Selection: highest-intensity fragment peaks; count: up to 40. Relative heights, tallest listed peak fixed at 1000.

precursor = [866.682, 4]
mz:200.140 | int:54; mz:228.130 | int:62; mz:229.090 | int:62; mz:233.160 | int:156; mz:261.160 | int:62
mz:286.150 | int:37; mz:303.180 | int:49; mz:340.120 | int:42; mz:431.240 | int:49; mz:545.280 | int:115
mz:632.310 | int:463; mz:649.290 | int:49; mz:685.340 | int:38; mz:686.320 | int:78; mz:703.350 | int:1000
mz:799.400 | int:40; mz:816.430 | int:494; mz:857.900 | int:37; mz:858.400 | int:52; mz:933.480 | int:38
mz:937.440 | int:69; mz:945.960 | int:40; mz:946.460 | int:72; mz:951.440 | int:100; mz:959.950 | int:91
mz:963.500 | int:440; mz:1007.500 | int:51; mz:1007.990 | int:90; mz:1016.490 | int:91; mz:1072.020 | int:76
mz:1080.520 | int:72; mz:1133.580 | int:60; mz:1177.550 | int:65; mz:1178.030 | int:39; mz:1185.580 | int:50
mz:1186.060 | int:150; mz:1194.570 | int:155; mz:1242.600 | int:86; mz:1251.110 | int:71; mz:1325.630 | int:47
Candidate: QVVSHDLEEETGLHTGWIQNGGLFIASNQQR
Match confidence: 0.90
Next best: none
Modifications: none
Explained intensity: 88%
Bonds covered: 13 of 30
Stretches of unproven order: Q1-V2, V3-D6, L7-W17, N20-G22, Q30-R31
What each peak is:
mz:200.140 | int:54 | label:a2; mz:228.130 | int:62 | label:b2; mz:229.090 | int:62 | label:n/a; mz:233.160 | int:156 | label:n/a; mz:261.160 | int:62 | label:int LF
mz:286.150 | int:37 | label:y2-NH3; mz:303.180 | int:49 | label:y2; mz:340.120 | int:42 | label:n/a; mz:431.240 | int:49 | label:y3; mz:545.280 | int:115 | label:y4
mz:632.310 | int:463 | label:y5; mz:649.290 | int:49 | label:b6-NH3; mz:685.340 | int:38 | label:y6-H2O; mz:686.320 | int:78 | label:y6-NH3; mz:703.350 | int:1000 | label:y6
mz:799.400 | int:40 | label:y7-NH3; mz:816.430 | int:494 | label:y7; mz:857.900 | int:37 | label:b16-H2O²⁺; mz:858.400 | int:52 | label:b16-NH3²⁺; mz:933.480 | int:38 | label:y25³⁺
mz:937.440 | int:69 | label:n/a; mz:945.960 | int:40 | label:n/a; mz:946.460 | int:72 | label:y8-NH3; mz:951.440 | int:100 | label:b17-NH3²⁺; mz:959.950 | int:91 | label:b17²⁺
mz:963.500 | int:440 | label:y8; mz:1007.500 | int:51 | label:b18-H2O²⁺; mz:1007.990 | int:90 | label:b18-NH3²⁺; mz:1016.490 | int:91 | label:b18²⁺; mz:1072.020 | int:76 | label:b19-NH3²⁺
mz:1080.520 | int:72 | label:b19²⁺; mz:1133.580 | int:60 | label:n/a; mz:1177.550 | int:65 | label:n/a; mz:1178.030 | int:39 | label:n/a; mz:1185.580 | int:50 | label:b22-H2O²⁺
mz:1186.060 | int:150 | label:b22-NH3²⁺; mz:1194.570 | int:155 | label:b22²⁺; mz:1242.600 | int:86 | label:b23-NH3²⁺; mz:1251.110 | int:71 | label:b23²⁺; mz:1325.630 | int:47 | label:n/a

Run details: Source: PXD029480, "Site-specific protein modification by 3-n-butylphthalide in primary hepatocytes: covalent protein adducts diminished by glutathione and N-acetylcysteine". The origin of the sample is Rattus norvegicus. The proteins were cleaved with trypsin. The mass spectrometer was Q Exactive HF-X.